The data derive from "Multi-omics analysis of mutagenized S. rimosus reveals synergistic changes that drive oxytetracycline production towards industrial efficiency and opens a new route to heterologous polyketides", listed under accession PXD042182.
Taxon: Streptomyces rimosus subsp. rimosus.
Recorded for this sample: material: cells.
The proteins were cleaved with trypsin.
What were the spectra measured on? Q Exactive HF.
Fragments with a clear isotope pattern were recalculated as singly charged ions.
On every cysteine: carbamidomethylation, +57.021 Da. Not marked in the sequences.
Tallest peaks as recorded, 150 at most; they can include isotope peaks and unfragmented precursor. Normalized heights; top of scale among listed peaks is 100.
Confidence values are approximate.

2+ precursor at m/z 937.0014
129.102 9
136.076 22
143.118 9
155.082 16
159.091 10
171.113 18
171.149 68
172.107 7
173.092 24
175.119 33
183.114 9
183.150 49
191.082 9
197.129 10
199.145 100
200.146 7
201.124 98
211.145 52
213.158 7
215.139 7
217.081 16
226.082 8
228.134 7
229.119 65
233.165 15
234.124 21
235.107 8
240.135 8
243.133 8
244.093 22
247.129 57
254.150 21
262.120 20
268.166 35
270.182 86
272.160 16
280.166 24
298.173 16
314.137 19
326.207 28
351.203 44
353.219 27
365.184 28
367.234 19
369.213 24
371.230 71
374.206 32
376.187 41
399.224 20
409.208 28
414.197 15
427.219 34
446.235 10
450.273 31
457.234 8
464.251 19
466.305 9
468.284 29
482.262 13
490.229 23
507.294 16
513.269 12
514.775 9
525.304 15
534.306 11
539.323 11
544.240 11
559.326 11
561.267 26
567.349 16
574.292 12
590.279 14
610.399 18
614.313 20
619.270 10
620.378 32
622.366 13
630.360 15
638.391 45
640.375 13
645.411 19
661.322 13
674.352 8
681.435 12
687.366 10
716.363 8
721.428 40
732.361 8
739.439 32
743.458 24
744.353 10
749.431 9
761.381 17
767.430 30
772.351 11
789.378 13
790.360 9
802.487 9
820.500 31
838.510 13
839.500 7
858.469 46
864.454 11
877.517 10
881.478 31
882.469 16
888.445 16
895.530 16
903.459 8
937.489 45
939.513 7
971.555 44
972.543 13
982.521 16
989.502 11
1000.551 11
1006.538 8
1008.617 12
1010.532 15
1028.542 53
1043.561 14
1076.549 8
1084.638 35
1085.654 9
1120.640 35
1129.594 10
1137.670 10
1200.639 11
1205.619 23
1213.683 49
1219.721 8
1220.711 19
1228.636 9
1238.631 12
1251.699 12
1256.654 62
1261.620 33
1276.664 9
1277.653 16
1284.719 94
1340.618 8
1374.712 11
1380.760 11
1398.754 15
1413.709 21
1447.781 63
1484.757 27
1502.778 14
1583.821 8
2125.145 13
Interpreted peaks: 247.129 = y2; 1502.778 = y14; 199.145 = b2; 270.182 = b3; 371.230 = b4; 468.284 = b5; 525.304 = b6; 638.391 = b7; 739.439 = b8; 838.510 = b9; 895.530 = b10; 1008.617 = b11; 1137.670 = b12; 1251.699 = b13; 1398.754 = b14; 229.119 = y2-H2O; 457.234 = y4-H2O; 1484.757 = y14-H2O; 353.219 = b4-H2O; 450.273 = b5-H2O; 507.294 = b6-H2O; 620.378 = b7-H2O; 721.428 = b8-H2O; 820.500 = b9-H2O; 877.517 = b10-H2O; 1380.760 = b14-H2O; 171.149 = a2; 254.150 = int. VAT-H2O; 268.166 = int. PGL; 272.160 = int. VAT; 369.213 = int. VATP; 376.187 = int. FLD; 399.224 = int. VGLE; 414.197 = int. GLEN; 490.229 = int. NFLD; 200.146 = b2 iso1
Best candidate: VVATPGLTVGLENFLDLD (confident, 99%)
Molecular formula: C85H137N19O28
Monoisotopic mass: 1871.9880 Da
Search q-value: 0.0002
Organism: Streptomyces rimosus
Order not fixed by the main ion series: L15-D16, L17-D18